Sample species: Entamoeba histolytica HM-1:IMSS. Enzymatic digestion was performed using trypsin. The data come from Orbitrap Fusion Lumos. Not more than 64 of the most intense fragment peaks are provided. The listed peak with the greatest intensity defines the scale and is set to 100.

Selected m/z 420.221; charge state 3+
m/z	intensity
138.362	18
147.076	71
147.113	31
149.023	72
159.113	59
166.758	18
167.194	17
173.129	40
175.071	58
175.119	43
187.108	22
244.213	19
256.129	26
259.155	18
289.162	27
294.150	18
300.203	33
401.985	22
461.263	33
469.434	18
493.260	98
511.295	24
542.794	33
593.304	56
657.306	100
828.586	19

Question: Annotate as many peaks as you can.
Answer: 147.08 is a2, 147.11 is y1, 159.11 is internal SV-CO, 175.07 is b2, 187.11 is internal SV, 256.13 is b3-H2O, 294.15 is y2, 461.26 is y8-CH4SO++, 493.26 is y8++, 542.79 is y9++, 593.30 is y5-CH4SO, 657.31 is y5

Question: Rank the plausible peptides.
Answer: SSVSLKPEHM(ox)K
Est. probability: 0.99

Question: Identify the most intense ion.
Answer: The peak at m/z 657.306 belongs to y5, i.e. the last 5 residues (PEHMK), charge 1+.

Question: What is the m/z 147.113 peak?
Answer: m/z 147.113: y1, the last residue (K), charge 1+.